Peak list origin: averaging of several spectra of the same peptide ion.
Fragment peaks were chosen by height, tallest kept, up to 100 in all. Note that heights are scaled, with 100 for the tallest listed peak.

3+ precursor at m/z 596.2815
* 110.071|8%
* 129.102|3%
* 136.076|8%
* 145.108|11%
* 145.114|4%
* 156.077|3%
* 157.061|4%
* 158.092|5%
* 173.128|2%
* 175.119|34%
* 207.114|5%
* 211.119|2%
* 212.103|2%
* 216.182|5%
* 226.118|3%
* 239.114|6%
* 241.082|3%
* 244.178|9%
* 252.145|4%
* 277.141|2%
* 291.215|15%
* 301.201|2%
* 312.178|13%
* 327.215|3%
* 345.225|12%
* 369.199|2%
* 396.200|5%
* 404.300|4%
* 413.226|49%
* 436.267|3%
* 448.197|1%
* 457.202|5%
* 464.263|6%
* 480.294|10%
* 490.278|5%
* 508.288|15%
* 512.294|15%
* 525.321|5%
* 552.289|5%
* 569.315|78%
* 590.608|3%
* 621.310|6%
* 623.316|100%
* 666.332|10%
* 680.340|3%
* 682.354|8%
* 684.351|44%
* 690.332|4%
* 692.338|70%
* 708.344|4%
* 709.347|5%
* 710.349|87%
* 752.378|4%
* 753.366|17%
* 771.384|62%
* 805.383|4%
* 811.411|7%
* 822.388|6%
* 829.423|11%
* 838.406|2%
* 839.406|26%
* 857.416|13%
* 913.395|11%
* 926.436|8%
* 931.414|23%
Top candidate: (itraq4)-VTYDSFC(cam)SNGVTHR
Est. probability: 0.99
Cleavages seen: 11 of 13
Assignments: 175.119 -> y1 +R, 312.178 -> y2 +H, 413.226 -> y3 +T, 207.114 -> y3²⁺, 512.294 -> y4 +V, 569.315 -> y5 +G, 244.178 -> b1 +(itraq4)-V, 345.225 -> b2 +T, 508.288 -> b3 +Y, 623.316 -> b4 +D, 710.349 -> b5 +S, 857.416 -> b6 +F, 158.092 -> y1-NH3, 396.200 -> y3-NH3, 552.289 -> y5-NH3, 666.332 -> y6-NH3, 752.378 -> y7-H2O, 753.366 -> y7-NH3, 913.395 -> y8-NH3, 457.202 -> y8-NH3²⁺, 327.215 -> b2-H2O, 490.278 -> b3-H2O, 692.338 -> b5-H2O, 839.406 -> b6-H2O, 216.182 -> a1, 480.294 -> a3, 682.354 -> a5, 829.423 -> a6, 590.608 -> precursor-NH3³⁺, 211.119 -> int. TH-CO, 239.114 -> int. TH, 110.071 -> imm(H), 136.076 -> imm(Y), 145.108 -> cleaved tag

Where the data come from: Material from Plasmodium falciparum was analysed. How were the ions fragmented? By HCD.